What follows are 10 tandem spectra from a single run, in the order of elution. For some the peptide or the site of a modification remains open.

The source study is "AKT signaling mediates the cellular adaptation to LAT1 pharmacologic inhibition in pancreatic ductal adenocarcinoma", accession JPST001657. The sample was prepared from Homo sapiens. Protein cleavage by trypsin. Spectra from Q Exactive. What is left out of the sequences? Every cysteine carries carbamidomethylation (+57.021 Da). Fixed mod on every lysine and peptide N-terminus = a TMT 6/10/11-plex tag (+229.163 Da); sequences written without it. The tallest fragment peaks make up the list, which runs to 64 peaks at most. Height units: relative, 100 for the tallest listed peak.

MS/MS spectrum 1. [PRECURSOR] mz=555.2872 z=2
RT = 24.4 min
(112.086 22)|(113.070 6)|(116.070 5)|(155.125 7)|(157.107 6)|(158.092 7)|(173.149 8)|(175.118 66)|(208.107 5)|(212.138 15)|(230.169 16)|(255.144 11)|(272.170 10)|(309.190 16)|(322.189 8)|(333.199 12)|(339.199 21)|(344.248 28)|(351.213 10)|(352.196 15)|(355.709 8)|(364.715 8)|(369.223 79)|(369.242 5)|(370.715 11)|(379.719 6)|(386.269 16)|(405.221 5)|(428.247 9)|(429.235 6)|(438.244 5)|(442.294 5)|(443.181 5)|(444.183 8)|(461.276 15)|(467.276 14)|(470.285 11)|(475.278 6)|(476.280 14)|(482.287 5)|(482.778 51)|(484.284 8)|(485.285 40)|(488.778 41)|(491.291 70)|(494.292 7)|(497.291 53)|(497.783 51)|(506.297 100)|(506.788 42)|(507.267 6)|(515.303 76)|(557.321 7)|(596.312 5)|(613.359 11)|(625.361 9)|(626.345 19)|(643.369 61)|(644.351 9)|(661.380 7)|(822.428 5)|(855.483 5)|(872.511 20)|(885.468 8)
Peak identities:
- y1, 175.118
- y2, 272.170
- y3, 369.223
- b1, 386.269
- y1-H2O, 157.107
- y1-NH3, 158.092
- y2-NH3, 255.144
- y3-H2O, 351.213
- y3-NH3, 352.196
- y4-H3PO4, 438.244
- b2-NH3, 470.285
- b3-NH3, 557.321
- b4-H3PO4, 643.369
- b4-H3PO4(2+), 322.189
- b5-H3PO4(2+), 370.715
- p-H3PO4(2+), 506.297
- Imm-R-NH3, 112.086
- intact tag, 230.169
Peptide matches:
* RTSS(ph)PPR (probable)

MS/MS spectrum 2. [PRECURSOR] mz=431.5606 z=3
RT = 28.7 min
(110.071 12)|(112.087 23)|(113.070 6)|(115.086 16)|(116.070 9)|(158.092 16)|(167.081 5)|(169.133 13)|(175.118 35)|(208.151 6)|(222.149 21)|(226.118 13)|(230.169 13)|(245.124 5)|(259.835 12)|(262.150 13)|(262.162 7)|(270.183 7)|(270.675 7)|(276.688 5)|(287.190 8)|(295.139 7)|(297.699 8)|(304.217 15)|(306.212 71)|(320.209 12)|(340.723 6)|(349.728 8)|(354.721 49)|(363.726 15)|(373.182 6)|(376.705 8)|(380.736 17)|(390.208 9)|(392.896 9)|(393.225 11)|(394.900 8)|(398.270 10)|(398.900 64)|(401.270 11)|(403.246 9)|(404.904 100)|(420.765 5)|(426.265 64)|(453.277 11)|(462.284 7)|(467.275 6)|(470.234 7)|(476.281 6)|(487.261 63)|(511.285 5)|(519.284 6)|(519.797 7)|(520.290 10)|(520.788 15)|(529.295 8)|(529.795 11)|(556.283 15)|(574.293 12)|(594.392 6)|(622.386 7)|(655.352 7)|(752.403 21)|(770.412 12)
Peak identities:
- y1, 175.118
- y2, 262.150
- y3, 390.208
- y4, 487.261
- b1, 287.190
- b2(2+), 222.149
- b3(2+), 270.675
- b4(2+), 320.209
- y1-NH3, 158.092
- y2-NH3, 245.124
- y3-NH3, 373.182
- y4-NH3, 470.234
- y5-H3PO4, 556.283
- y6-H3PO4, 655.352
- y7-H3PO4, 752.403
- y7-H3PO4(2+), 376.705
- b2-NH3, 426.265
- b3-NH3(2+), 262.162
- b4-NH3, 622.386
- b5-H3PO4(2+), 354.721
- b6-H3PO4(2+), 403.246
- b7-H3PO4(2+), 467.275
- p-H3PO4(3+), 398.900
- internal-PQ, 226.118
- Imm-R-NH3, 112.087
- intact tag, 230.169
Peptide matches:
* GRPVS(ph)PQSR (secure)

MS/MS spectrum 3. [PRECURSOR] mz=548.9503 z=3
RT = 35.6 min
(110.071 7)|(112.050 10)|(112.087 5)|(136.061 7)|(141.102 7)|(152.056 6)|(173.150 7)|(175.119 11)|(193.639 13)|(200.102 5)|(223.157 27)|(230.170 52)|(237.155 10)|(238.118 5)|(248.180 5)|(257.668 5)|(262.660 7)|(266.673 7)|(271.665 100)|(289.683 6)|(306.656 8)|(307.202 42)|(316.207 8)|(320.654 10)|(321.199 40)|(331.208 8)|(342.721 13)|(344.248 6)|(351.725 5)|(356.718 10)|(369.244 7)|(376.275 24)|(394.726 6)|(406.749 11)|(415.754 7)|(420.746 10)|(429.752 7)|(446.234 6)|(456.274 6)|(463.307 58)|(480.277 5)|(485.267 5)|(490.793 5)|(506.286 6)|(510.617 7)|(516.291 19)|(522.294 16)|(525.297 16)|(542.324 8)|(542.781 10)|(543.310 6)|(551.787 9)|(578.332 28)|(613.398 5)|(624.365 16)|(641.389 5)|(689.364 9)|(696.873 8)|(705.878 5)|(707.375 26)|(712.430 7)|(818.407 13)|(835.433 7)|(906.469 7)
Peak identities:
- y1, 376.275
- y2, 463.307
- y3, 578.332
- y4, 707.375
- y5, 835.433
- y6, 906.469
- b1(2+), 193.639
- b2(2+), 237.155
- b3(2+), 320.654
- y4-H2O, 689.364
- y5-NH3, 818.407
- b2-NH3, 456.274
- b3-H3PO4, 542.324
- b3-H3PO4(2+), 271.665
- b4-H3PO4, 641.389
- b4-H3PO4(2+), 321.199
- b5-H3PO4, 712.430
- b5-H3PO4(2+), 356.718
- b6-H3PO4(2+), 420.746
- b7-H3PO4(2+), 485.267
- b8-H3PO4(2+), 542.781
- p-H3PO4(3+), 516.291
- internal-AQ, 200.102
- Imm-R-NH3, 112.087
- intact tag, 230.170
Peptide matches:
* RSS(ph)VAQEDSK (probable)

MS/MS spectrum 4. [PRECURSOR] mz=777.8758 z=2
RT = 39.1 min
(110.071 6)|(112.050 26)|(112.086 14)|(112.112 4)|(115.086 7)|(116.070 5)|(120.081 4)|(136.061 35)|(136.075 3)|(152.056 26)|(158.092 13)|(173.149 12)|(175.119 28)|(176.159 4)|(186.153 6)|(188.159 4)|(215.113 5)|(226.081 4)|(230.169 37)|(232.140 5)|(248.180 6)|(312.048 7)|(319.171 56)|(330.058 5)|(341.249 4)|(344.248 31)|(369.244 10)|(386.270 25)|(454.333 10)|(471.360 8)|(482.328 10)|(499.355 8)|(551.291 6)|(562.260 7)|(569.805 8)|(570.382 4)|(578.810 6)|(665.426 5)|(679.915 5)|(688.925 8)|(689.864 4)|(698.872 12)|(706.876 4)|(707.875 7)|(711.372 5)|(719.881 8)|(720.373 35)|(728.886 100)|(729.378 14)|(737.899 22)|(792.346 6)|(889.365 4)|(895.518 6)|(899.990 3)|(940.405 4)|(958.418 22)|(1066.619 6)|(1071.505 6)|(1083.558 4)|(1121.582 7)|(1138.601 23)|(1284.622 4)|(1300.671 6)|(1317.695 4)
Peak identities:
- y1, 175.119
- y2, 232.140
- y3, 319.171
- y5, 562.260
- y7, 792.346
- b1, 386.270
- b2, 499.355
- y1-NH3, 158.092
- y2-NH3, 215.113
- y9-H3PO4, 958.418
- y10-H3PO4, 1071.505
- b2-NH3, 482.328
- b4-H3PO4, 665.426
- b6-H3PO4, 895.518
- b8-H3PO4, 1138.601
- b8-H3PO4(2+), 569.805
- a2, 471.360
- p-H3PO4(2+), 728.886
- Imm-R-NH3, 112.086
- intact tag, 230.169
Peptide matches:
* RLPS(ph)TEQDSGR (secure)

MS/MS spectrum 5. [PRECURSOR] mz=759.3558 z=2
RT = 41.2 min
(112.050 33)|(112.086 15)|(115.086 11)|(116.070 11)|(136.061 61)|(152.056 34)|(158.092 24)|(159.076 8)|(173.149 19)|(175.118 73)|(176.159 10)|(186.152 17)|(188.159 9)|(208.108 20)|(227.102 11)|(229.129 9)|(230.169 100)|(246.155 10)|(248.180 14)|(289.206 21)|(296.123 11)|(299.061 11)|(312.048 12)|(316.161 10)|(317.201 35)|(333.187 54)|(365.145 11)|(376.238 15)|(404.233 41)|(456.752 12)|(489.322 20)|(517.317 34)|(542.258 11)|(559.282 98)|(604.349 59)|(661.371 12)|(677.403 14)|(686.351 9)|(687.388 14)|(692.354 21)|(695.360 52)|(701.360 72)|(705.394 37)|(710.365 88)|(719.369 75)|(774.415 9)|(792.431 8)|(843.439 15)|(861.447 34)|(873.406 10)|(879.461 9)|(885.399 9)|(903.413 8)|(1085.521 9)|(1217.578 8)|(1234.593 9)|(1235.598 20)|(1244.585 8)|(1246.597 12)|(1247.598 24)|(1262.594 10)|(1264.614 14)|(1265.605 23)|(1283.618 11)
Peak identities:
- y1, 175.118
- y2, 246.155
- y3, 333.187
- y5, 559.282
- b1, 317.201
- b2, 404.233
- b3, 517.317
- b4, 604.349
- b5, 705.394
- b6, 792.431
- y1-NH3, 158.092
- y2-NH3, 229.129
- y3-NH3, 316.161
- y5-NH3, 542.258
- y9-H3PO4, 903.413
- b5-H2O, 687.388
- b6-H2O, 774.415
- b7-H3PO4, 861.447
- a1, 289.206
- a2, 376.238
- a3, 489.322
- a5, 677.403
- p-H3PO4(2+), 710.365
- internal-SA, 159.076
- internal-PE, 227.102
- Imm-R-NH3, 112.086
- intact tag, 230.169
Peptide matches:
* SSLSTSS(ph)PESAR (secure)

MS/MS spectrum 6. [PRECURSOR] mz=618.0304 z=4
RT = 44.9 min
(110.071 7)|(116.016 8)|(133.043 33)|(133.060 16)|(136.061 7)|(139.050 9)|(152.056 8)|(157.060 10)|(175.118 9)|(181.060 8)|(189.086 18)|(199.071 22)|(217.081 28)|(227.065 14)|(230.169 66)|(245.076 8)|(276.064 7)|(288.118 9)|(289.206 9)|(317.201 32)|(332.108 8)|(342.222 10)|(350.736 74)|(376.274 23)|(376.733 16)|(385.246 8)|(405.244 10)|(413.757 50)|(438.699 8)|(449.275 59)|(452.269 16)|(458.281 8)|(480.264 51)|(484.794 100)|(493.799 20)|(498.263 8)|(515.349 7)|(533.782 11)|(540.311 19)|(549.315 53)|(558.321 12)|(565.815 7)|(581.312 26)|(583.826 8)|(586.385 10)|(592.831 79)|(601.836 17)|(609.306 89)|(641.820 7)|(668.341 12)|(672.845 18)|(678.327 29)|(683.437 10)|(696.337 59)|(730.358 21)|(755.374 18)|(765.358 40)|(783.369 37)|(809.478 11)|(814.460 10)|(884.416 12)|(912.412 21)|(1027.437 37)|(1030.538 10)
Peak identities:
- y1, 376.274
- y4(2+), 350.736
- y7(2+), 498.263
- y8(2+), 533.782
- y10(2+), 641.820
- b1, 317.201
- b2, 480.264
- b3, 609.306
- b4, 696.337
- b5, 783.369
- b6, 912.412
- b7, 1027.437
- y2-NH3, 515.349
- y3-NH3, 586.385
- y4-NH3, 683.437
- y4-NH3(2+), 342.222
- y5-H3PO4(2+), 385.246
- y6-H3PO4(2+), 413.757
- y7-H3PO4(2+), 449.275
- y8-H3PO4(2+), 484.794
- y9-H3PO4(2+), 549.315
- y10-H3PO4(2+), 592.831
- y11-H3PO4(2+), 672.845
- y12-H3PO4(2+), 730.358
- b4-H2O, 678.327
- b5-H2O, 765.358
- a1, 289.206
- a2, 452.269
- a3, 581.312
- a4, 668.341
- a5, 755.374
- a6, 884.416
- internal-ES-CO, 189.086
- internal-ES-H2O, 199.071
- internal-ES, 217.081
- internal-ED-H2O, 227.065
- internal-ED, 245.076
- internal-DC, 276.064
- internal-SEA, 288.118
- internal-SED, 332.108
- Imm-C(cam), 133.043
- intact tag, 230.169
Peptide matches:
* SYESSEDCSEAAGS(ph)PARK (secure)

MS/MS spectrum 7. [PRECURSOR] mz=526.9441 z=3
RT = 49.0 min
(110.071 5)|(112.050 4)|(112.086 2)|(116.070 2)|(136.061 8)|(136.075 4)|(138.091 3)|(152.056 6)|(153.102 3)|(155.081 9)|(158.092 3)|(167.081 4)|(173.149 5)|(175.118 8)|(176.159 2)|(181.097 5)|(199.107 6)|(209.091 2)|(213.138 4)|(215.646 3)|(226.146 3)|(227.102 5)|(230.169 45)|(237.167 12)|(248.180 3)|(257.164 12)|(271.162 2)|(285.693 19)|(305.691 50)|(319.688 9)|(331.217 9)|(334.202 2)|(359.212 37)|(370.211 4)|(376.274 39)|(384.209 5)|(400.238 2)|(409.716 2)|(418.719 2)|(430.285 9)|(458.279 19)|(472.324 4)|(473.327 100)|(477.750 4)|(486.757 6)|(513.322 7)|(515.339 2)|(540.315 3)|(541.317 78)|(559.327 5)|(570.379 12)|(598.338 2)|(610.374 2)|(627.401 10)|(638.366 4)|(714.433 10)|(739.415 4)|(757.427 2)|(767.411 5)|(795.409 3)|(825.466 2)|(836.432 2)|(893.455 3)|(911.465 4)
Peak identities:
- y1, 376.274
- y2, 473.327
- y2(2+), 237.167
- y3, 570.379
- y3(2+), 285.693
- y4, 627.401
- y5, 714.433
- b1, 359.212
- b2, 458.279
- y4-NH3, 610.374
- y4-NH3(2+), 305.691
- y6-H2O, 825.466
- b3-H3PO4, 541.317
- b4-H3PO4, 638.366
- b5-H3PO4, 767.411
- b7-H3PO4, 911.465
- a1, 331.217
- a2, 430.285
- internal-GP, 155.081
- internal-PE-CO, 199.107
- internal-PE-H2O, 209.091
- internal-PE, 227.102
- intact tag, 230.169
Peptide matches:
* EVT(ph)PESGPPK (secure)

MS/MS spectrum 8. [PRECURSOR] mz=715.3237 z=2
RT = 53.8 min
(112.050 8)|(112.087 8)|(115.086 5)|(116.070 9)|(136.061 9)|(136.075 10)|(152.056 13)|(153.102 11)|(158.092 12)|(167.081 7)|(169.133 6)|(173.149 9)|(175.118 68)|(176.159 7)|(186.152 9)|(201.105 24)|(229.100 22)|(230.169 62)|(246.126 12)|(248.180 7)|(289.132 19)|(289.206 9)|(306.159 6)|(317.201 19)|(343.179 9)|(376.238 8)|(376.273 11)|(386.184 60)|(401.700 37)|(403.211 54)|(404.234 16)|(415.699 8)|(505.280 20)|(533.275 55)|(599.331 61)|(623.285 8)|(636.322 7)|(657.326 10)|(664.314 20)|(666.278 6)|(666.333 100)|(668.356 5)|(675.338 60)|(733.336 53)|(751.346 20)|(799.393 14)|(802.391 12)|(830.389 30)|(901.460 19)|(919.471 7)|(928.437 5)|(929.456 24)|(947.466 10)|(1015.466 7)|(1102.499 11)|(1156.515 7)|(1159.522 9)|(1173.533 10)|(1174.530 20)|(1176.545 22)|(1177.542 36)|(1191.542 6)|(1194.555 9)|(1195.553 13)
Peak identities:
- y1, 175.118
- y2, 306.159
- y3, 403.211
- y5, 599.331
- b1, 317.201
- b2, 404.234
- b3, 533.275
- b4, 664.314
- y1-NH3, 158.092
- y2-NH3, 289.132
- y3-NH3, 386.184
- y6-H3PO4, 668.356
- y7-H3PO4, 799.393
- y8-H3PO4, 928.437
- y9-H3PO4, 1015.466
- b5-H3PO4, 733.336
- b6-H3PO4, 830.389
- b7-H3PO4, 929.456
- a1, 289.206
- a2, 376.238
- a3, 505.280
- a4, 636.322
- p-H3PO4(2+), 666.333
- internal-PM-CO, 201.105
- internal-PM, 229.100
- Imm-R-NH3, 112.087
- intact tag, 230.169
Peptide matches:
* SSEMS(ph)PVPMR (secure)

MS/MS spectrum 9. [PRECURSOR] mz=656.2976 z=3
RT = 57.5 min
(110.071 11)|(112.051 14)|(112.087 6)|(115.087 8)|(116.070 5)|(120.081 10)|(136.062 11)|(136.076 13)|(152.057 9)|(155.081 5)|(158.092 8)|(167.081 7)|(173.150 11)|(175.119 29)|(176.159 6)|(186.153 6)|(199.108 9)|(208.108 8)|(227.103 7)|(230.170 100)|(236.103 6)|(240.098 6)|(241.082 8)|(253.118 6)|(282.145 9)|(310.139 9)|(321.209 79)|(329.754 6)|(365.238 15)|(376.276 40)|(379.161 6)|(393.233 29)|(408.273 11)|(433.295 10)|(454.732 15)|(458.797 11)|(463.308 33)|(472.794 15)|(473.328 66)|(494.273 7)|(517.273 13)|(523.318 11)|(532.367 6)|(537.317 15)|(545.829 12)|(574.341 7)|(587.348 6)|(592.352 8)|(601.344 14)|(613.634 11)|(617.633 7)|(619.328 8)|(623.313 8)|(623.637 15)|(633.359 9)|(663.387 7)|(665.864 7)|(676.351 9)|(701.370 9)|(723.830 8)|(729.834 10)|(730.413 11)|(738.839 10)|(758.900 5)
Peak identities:
- y1, 175.119
- y4, 494.273
- y5, 623.313
- y7(2+), 454.732
- b1, 393.233
- b3, 619.328
- b4, 676.351
- y1-NH3, 158.092
- y13-H3PO4(2+), 738.839
- a1, 365.238
- p-H3PO4(3+), 623.637
- Imm-R-NH3, 112.087
- Imm-F, 120.081
- Imm-Y, 136.076
- intact tag, 230.170
Peptide matches:
* YPEGS(ph)SEEREAFTR (uncertain)
* YPEGSS(ph)EEREAFTR (uncertain)
These differ only in where the modification sits.

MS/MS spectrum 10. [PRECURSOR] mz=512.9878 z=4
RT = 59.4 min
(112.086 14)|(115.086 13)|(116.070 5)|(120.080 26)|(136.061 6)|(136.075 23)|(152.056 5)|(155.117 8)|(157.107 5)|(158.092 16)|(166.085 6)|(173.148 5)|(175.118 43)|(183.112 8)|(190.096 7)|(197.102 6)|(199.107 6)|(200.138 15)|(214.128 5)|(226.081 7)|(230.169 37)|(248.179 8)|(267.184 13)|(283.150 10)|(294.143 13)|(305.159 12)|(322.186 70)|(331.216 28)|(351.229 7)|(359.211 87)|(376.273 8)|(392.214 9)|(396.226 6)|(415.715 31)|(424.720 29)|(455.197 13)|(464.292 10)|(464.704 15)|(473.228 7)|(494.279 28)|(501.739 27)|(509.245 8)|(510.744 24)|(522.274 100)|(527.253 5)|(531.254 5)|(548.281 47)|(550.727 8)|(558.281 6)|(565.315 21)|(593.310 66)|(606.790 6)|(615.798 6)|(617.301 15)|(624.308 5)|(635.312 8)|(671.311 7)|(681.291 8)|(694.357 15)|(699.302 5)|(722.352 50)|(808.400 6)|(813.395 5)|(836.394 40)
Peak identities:
- y1, 175.118
- y2, 322.186
- y4, 548.281
- y7(2+), 464.704
- y9(2+), 550.727
- b1, 359.211
- b2, 522.274
- b3, 593.310
- b4, 722.352
- b5, 836.394
- y1-H2O, 157.107
- y1-NH3, 158.092
- y2-NH3, 305.159
- y4-NH3, 531.254
- y5-H3PO4, 617.301
- y7-H3PO4(2+), 415.715
- y8-H3PO4(2+), 473.228
- y9-H3PO4(2+), 501.739
- y10-H3PO4(2+), 558.281
- a1, 331.216
- a2, 494.279
- a3, 565.315
- a4, 694.357
- a5, 808.400
- internal-GR, 214.128
- Imm-R-NH3, 112.086
- Imm-F, 120.080
- Imm-Y, 136.075
- intact tag, 230.169
Peptide matches:
* EYAENIGDGRS(ph)PEFR (secure)